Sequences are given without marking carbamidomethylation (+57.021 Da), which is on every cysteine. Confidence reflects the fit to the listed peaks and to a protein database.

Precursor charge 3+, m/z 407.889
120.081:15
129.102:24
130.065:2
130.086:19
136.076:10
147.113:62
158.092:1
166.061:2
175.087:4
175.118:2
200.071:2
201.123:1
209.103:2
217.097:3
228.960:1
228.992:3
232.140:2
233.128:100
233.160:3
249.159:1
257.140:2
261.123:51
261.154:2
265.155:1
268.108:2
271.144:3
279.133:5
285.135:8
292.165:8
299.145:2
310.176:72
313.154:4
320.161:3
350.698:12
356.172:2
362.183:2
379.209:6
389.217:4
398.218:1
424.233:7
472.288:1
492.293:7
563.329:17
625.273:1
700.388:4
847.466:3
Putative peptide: NFIFHALFGR [99%]
Mods: none; Elemental formula: C60H84N16O12; Calculated mass: 1220.6455 Da; Cleavages seen: 7 of 9; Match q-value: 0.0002; Neutral mass: 1220.645 Da; Stretches of unproven order: N1-I3
Fragment ions: 120.081 -> immonium F, 158.092 -> y1-NH3+, 175.118 -> y1+, 232.140 -> y2+, 350.698 -> y6++, 362.183 -> y3-NH3+, 379.209 -> y3+, 424.233 -> y7++, 492.293 -> y4+, 563.329 -> y5+, 700.388 -> y6+

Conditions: The sample: organism: Metallosphaera javensis; material: whole cells; treatment: none (host monoculture). Protease: trypsin. Fragmentation was carried out by HCD, with Orbitrap Exploris 480 as the instrument.